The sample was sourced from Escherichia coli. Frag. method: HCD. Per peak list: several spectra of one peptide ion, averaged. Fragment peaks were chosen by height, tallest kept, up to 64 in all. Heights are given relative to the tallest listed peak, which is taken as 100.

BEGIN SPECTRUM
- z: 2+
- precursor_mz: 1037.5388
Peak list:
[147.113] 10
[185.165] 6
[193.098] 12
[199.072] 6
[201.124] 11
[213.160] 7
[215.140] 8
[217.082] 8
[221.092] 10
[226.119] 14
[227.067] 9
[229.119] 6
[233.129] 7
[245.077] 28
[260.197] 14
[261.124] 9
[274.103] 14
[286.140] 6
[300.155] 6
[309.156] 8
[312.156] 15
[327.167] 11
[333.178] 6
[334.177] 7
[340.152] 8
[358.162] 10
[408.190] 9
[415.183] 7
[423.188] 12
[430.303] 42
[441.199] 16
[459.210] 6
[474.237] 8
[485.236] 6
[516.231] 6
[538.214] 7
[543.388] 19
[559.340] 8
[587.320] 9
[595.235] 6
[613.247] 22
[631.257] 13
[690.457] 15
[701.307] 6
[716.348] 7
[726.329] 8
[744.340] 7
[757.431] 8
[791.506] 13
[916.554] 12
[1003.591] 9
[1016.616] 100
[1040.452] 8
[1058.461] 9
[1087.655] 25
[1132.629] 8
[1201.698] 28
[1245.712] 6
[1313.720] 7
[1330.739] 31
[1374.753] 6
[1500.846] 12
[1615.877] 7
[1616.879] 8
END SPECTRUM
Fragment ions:
- y1 +K, 147.113
- y2 +L, 260.197
- y4 +GL, 430.303
- y5 +I, 543.388
- y6 +F, 690.457
- y7 +T, 791.506
- y9 +PQ, 1016.616
- y10 +A, 1087.655
- y11 +N, 1201.698
- y12 +E, 1330.739
- y14 +GL, 1500.846
- y15 +D, 1615.877
- b2 +ED, 245.077
- b3 +I, 358.162
- b4 +T, 459.210
- b6 +DG, 631.257
- b7 +L, 744.340
- b10 +ENA, 1058.461
- y12-17, 1313.720
- b2-18, 227.067
- b3-18, 340.152
- b4-18, 441.199
- b6-18, 613.247
- b7-18, 726.329
- b10-18, 1040.452
- a2, 217.082
- a7, 716.348
- int DI-28, 201.124
- int IT, 215.140
- int PQ, 226.119
- int DI, 229.119
- int TDG, 274.103
- int DGL, 286.140
- int GLE, 300.155
- int PQT-18, 309.156
- int PQT, 327.167
- int DGLE, 415.183
- int PQTF, 474.237
- int PQTFI, 587.320
- y15 M+1, 1616.879
Likeliest peptide: EDITDGLENAPQTFIGLLK - secure, 99%
Modified residues: none | Molecular formula: C92H148N22O32